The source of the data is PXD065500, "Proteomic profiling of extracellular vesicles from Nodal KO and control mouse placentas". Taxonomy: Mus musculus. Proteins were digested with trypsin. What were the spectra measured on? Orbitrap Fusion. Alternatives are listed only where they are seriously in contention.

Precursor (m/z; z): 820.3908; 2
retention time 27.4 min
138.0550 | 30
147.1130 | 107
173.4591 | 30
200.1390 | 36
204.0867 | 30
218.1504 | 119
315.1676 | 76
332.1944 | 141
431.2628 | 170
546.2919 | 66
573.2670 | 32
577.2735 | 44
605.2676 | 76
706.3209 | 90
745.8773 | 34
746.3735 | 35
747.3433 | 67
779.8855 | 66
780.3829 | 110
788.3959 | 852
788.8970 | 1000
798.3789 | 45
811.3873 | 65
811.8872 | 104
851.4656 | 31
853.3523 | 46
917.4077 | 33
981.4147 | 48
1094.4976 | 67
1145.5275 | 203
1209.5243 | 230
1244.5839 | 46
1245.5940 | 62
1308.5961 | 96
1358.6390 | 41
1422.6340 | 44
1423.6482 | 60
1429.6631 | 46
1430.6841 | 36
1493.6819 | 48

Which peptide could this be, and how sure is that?
RQEYEM(ox)QLDVNAK
Probability correct: 99%
Other candidates: nothing close

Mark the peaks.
{"147.1130": "y1", "200.1390": "y2-H2O", "218.1504": "y2", "315.1676": "y3-NH3", "332.1944": "y3", "431.2628": "y4", "546.2919": "y5", "577.2735": "b4", "605.2676": "b9(2+)", "706.3209": "b5", "747.3433": "b12(2+)", "788.3959": "p-CH4SO(2+)", "788.8970": "p-CH4SO(2+) 13C", "811.3873": "p-H2O(2+)", "811.8872": "p-NH3(2+)", "853.3523": "b6", "917.4077": "b7-CH4SO", "981.4147": "b7", "1094.4976": "b8", "1145.5275": "b9-CH4SO", "1209.5243": "b9", "1244.5839": "b10-CH4SO", "1245.5940": "b10-CH4SO 13C", "1308.5961": "b10", "1358.6390": "b11-CH4SO", "1422.6340": "b11", "1423.6482": "b11 13C", "1429.6631": "b12-CH4SO", "1430.6841": "b12-CH4SO 13C", "1493.6819": "b12"}

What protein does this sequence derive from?
Alpha-2-macroglobulin-P (A2m, Q6GQT1), residues 319 to 331.

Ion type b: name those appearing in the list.
b4, b5, b6, b7, b8, b9, b10, b11 and b12.

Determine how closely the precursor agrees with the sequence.
The calculated value is m/z 820.3909, and the resulting error is -0.1 ppm.

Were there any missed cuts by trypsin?
No cut occurred after R1, so the count is 1.